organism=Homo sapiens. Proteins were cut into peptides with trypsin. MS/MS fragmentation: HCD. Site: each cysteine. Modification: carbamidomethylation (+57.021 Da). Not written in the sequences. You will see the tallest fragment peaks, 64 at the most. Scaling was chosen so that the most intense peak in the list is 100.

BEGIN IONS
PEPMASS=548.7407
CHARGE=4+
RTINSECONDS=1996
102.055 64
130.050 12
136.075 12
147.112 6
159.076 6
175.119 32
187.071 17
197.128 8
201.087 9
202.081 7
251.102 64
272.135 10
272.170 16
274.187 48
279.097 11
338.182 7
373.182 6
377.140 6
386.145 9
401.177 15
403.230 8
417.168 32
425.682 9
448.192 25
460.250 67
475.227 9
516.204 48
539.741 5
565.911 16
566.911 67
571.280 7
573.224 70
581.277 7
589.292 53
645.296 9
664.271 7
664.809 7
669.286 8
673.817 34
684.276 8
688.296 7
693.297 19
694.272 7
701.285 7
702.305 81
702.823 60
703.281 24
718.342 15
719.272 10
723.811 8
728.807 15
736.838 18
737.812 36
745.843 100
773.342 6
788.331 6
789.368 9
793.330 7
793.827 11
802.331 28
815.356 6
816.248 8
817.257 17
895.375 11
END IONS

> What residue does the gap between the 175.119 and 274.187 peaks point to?
The gap equals 99.068 and corresponds to valine (V), which has a residue mass of 99.068.

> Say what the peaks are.
175.119: y1 +R, 274.187: y2 +V, 403.230: y3 +E, 460.250: y4 +G, 589.292: y5 +E, 789.368: y7 +AE, 581.277: y10++ +RSE, 673.817: y12++ +GQ, 745.843: y14++ +SG, 272.135: b2 +RD, 401.177: b3 +E, 516.204: b4 +D, 573.224: b5 +G, 737.812: b14++, 802.331: b15++ +E, 571.280: y5-H2O, 664.809: y12-H2O++, 736.838: y14-H2O++, 386.145: b7-H2O++, 728.807: b14-H2O++, 793.330: b15-H2O++, 373.182: a3, 159.076: int. GE-CO, 187.071: int. GE, 201.087: int. EA, 202.081: int. SGG, 102.055: immonium E, 793.827: b15-H2O++ isotope

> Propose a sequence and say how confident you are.
RDEDGESGGQRSEAEEGEVR
ID confidence: 0.99
Other contenders: none

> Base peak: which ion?
Peak at m/z 745.843, assigned y14++: the last 14 residues (SGGQRSEAEEGEVR), charge 2+.